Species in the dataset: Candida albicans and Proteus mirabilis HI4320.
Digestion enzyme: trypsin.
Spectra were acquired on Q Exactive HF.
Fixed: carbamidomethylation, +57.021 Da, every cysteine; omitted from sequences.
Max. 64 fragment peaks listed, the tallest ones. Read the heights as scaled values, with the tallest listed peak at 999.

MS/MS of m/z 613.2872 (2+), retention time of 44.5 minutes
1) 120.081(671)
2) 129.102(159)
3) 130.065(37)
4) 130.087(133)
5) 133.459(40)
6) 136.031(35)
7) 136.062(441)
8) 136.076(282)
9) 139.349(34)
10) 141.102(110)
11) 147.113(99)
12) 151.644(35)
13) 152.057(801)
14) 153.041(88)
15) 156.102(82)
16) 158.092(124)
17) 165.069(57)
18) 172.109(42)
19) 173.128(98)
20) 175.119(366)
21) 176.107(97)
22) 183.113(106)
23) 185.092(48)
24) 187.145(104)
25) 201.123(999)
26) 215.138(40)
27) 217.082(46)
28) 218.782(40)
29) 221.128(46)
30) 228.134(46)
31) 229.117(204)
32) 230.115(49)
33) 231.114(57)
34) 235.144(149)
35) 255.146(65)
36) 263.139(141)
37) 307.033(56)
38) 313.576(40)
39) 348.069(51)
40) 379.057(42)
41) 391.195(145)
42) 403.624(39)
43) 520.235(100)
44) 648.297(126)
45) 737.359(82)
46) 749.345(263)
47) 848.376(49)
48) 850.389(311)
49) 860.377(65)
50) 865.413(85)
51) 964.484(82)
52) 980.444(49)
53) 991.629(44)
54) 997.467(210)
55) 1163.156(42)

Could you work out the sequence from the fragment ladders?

Charge 2+ and m/z 613.2872 put the neutral mass of the precursor at 1224.560 Da.

Start at 19.018 (water plus a proton) and follow the y series from the C-terminus:
y1 175.119: +156.101 = R
y3 391.195: +216.076 = a gap consistent with D + T, or E + S
y4 520.235: +129.040 = E
y5 648.297: +128.062 = Q
y6 749.345: +101.048 = T
y7 850.389: +101.044 = T
y8 997.467: +147.078 = F
Final y -> MH+: 228.10 = a gap consistent with D + L/I, or E + V, or M + P, or N + N

Together the steps give [228.10]FTTQE[216.076]R, with each open stretch written as its mass.

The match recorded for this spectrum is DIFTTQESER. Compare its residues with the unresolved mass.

DI accounts for the 228.10 gap (calc. 228.111).
SE accounts for the 216.076 gap (calc. 216.075).
Whole peptide: calculated 1224.562 Da, measured 1224.560.

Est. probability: 0.99
Explained peaks: Imm-F 120.081, y1-17 158.092, y1 175.119, a2 201.123, internal ES 217.082, b2 229.117, internal TQ 230.115, y3 391.195, y4 520.235, y5 648.297, y6 749.345, y7 850.389, y8-17 980.444, y8 997.467